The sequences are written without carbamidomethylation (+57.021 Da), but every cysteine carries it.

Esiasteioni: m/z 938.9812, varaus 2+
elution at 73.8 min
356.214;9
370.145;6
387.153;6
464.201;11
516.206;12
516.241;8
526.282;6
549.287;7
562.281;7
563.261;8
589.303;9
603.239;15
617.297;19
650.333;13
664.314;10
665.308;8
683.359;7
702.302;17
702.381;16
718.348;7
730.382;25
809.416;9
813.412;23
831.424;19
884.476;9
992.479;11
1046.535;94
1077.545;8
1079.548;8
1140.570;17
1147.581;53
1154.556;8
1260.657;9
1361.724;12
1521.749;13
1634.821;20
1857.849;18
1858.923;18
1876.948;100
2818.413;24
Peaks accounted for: 356.21 -> b3, 516.24 -> b4, 549.29 -> y5, 589.30 -> a5, 617.30 -> b5, 650.33 -> y6, 702.38 -> a6, 730.38 -> b6, 809.42 -> y15-NH3^2, 813.41 -> b7-H2O, 831.42 -> b7, 1046.54 -> y10, 1147.58 -> y11, 1260.66 -> y12, 1361.72 -> y13, 1521.75 -> y14, 1634.82 -> y15, 1876.95 -> precursor
Peptide matches:
#1 IEICTLTPDAITSDSIK | very high, 99%
PTMs: only the fixed ones
Precursor error: -1.1 ppm
Cleavages seen: 8 of 16

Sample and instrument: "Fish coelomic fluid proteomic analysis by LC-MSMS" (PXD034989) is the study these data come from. The peptides result from digestion with trypsin. Data acquired on timsTOF Pro.